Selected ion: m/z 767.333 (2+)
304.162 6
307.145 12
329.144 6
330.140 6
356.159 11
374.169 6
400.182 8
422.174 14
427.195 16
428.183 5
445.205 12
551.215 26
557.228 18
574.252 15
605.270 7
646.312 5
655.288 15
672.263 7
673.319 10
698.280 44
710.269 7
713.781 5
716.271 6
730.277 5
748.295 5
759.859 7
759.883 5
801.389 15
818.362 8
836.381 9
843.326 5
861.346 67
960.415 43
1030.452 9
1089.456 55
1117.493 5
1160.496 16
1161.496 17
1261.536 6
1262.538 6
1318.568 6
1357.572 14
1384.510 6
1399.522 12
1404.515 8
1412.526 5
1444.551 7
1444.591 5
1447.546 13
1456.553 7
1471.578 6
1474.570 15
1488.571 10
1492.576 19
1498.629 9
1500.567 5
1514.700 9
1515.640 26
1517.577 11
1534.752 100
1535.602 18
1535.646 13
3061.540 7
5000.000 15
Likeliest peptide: ASNTAEVYFEDC[Carbamidomethyl]K [0.99]
Chemical formula: C65H96N16O25S
Monoisotopic mass: 1532.6453 Da
Explained intensity: 49%
Backbone bonds with an ion: 9 of 12
Precursor neutral mass: 1532.651 Da
Matched peaks:
* 307.15 = y2
* 422.17 = y3
* 551.22 = y4
* 698.28 = y5
* 861.35 = y6
* 960.42 = y7
* 1089.46 = y8
* 1160.50 = y9
* 1261.54 = y10
* 374.17 = b4
* 445.21 = b5
* 574.25 = b6
* 673.32 = b7
* 836.38 = b8
* 843.33 = y6-H2O
* 1357.57 = y11-H2O
* 1444.59 = y12-H2O
* 356.16 = b4-H2O
* 427.20 = b5-H2O
* 428.18 = b5-NH3
* 557.23 = b6-NH3
* 818.36 = b8-H2O
* 1161.50 = y9 iso1
* 1262.54 = y10 iso1

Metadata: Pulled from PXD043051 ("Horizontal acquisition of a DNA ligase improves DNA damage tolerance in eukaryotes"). Taxon: Adineta vaga. The sample: material: whole animal soluble protein extract. Proteins were cut into peptides with trypsin. Instrument for these spectra: timsTOF Pro.